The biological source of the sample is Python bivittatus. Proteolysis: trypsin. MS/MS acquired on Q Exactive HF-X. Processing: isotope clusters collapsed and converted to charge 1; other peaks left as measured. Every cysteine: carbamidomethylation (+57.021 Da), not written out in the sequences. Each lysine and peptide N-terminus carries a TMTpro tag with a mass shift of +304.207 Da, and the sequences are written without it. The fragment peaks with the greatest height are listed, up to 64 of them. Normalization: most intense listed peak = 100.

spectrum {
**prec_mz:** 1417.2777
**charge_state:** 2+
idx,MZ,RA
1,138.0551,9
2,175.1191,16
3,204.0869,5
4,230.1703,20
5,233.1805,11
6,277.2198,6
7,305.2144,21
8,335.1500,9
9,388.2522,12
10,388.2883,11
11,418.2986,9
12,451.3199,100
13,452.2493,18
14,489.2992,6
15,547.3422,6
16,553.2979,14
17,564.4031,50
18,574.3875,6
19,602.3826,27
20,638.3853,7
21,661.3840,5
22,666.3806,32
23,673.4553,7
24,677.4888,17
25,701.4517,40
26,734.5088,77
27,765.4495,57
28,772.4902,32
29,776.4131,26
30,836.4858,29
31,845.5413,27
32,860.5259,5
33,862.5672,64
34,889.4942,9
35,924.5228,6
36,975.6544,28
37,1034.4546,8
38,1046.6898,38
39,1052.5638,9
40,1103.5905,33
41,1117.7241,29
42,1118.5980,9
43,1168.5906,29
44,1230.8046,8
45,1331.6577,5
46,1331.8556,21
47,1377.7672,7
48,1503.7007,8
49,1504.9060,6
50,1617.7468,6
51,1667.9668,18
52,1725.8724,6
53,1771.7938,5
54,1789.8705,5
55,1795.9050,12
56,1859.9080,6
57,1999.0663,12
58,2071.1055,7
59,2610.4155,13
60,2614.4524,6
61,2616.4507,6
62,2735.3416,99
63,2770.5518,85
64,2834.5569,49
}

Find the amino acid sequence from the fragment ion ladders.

The precursor is at m/z 1417.2777, its charge is 2+, and its neutral mass is 2832.541 Da.

Reading the y ions from the C-terminus, with water plus a proton (19.018) as the start:
y1 451.3199: +432.3021 = K(+304.21)
y2 564.4031: +113.0832 = L/I
y3 677.4888: +113.0857 = L/I
y4 734.5088: +57.0200 = G
y5 862.5672: +128.0584 = Q
y6 975.6544: +113.0872 = L/I
y7 1046.6898: +71.0354 = A
y8 1117.7241: +71.0343 = A
y9 1230.8046: +113.0805 = L/I
y10 1331.8556: +101.0510 = T
Beyond the last y ion, up to the whole peptide (MH+): 1501.69 = a gap that this step does not resolve

b series, read from the N-terminus, starting from a proton (1.007):
b1 452.2493: +451.2420 = M(+15.99) with the terminal +304.21
b2 553.2979: +101.0486 = T
b3 666.3806: +113.0827 = L/I
b4 765.4495: +99.0689 = V
b5 836.4858: +71.0363 = A
b7 1052.5638: +216.0780 = a gap that could be D + T, or E + S

Given the precursor mass, the b ion at 1052.5638 and the y ion at 1331.8556 break bonds that are 450.14 apart: a gap that this step does not resolve

These singly charged ions give only part of the sequence: M(+15.99)TLVA(216.0780 Da)(450.14 Da)TLAALQGLLK. Each L may be isoleucine.

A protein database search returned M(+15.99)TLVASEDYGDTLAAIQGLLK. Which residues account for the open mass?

Gap 216.0780 -> SE (216.075)
Gap 450.14 -> DYGD (450.139)
Peptide mass: 2832.544 Da (calculated).

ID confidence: secure
Fragment ions: 305.2144 [intact tag] | 451.3199 [y1] | 452.2493 [b1] | 489.2992 [b2-64] | 553.2979 [b2] | 564.4031 [y2] | 602.3826 [b3-64] | 638.3853 [a3] | 666.3806 [b3] | 677.4888 [y3] | 701.4517 [b4-64] | 734.5088 [y4] | 765.4495 [b4] | 772.4902 [b5-64] | 836.4858 [b5] | 845.5413 [y5-17] | 862.5672 [y5] | 975.6544 [y6] | 1046.6898 [y7] | 1052.5638 [b7] | 1103.5905 [b8-64] | 1117.7241 [y8] | 1230.8046 [y9] | 1331.8556 [y10]